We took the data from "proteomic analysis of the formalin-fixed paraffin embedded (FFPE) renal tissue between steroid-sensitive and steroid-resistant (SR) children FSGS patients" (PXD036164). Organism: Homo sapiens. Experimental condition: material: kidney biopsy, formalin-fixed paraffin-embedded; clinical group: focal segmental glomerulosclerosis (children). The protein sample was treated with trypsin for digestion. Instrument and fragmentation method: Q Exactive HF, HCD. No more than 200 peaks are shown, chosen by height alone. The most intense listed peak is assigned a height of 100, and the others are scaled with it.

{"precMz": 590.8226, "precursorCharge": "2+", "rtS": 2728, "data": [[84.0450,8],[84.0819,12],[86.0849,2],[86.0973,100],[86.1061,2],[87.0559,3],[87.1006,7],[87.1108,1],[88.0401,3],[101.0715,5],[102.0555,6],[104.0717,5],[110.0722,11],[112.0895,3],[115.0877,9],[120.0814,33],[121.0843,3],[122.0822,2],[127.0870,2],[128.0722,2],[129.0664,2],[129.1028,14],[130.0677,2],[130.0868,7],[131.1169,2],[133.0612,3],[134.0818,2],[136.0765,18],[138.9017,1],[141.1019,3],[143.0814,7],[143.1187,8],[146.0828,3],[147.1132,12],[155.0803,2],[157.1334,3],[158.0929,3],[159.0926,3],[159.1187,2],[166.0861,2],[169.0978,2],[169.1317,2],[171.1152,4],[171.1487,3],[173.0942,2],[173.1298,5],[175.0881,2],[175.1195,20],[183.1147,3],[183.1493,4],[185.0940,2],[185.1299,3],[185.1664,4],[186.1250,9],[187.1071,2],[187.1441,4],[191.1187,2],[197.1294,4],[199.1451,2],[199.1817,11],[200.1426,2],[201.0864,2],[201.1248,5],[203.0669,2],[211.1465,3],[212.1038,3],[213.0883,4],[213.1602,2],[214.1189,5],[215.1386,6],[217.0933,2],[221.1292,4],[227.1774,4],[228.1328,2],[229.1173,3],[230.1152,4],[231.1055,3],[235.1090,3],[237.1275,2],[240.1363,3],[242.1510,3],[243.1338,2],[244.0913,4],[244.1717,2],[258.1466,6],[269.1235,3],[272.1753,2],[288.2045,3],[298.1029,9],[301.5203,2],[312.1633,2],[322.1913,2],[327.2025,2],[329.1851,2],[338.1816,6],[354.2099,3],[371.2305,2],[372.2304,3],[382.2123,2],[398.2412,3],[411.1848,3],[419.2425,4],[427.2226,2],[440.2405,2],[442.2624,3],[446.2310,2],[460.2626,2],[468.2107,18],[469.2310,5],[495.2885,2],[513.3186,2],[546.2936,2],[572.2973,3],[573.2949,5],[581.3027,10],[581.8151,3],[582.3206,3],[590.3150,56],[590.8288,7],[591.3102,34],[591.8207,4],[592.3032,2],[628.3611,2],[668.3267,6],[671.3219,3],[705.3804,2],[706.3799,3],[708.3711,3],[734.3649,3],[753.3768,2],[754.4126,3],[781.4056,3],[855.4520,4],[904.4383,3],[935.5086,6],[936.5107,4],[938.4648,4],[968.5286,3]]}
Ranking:
  AASGLLSIGLC[Trioxidation]K (confidence 0.90)
Chemical formula: C49H89N13O18S | Error: +11.6 ppm | Matched intensity: 32% | Bonds covered: 9 of 11 | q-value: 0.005 | From protein: Medium-chain acyl-CoA ligase ACSF2, mitochondrial (ACSF2, Q96CM8) | Taxon: Homo sapiens | Observed mass: 1179.631 Da | Order not fixed by the main ion series: G4-L5
Ions assigned: imm. L/I 86.0973 | y4 468.2107 | y1-H2O 129.1028 | imm. K-NH3 84.0819 | y1 147.1132 | y5 581.3027 | y2 298.1029 | a2 115.0877 | b2 143.0814 | imm. L/I isotope 87.1006 | y1-NH3 130.0868 | SGL internal 258.1466 | y6 668.3267 | b3 230.1152 | y7 781.4056 | y3 411.1848 | b7-H2O 582.3206 | parent-H2O++ 581.8151 | b4-H2O 269.1235 | b3-H2O 212.1038 | y11-H2O++ 546.2936 | b6-H2O 495.2885 | SGLL internal 371.2305 | b5-H2O 382.2123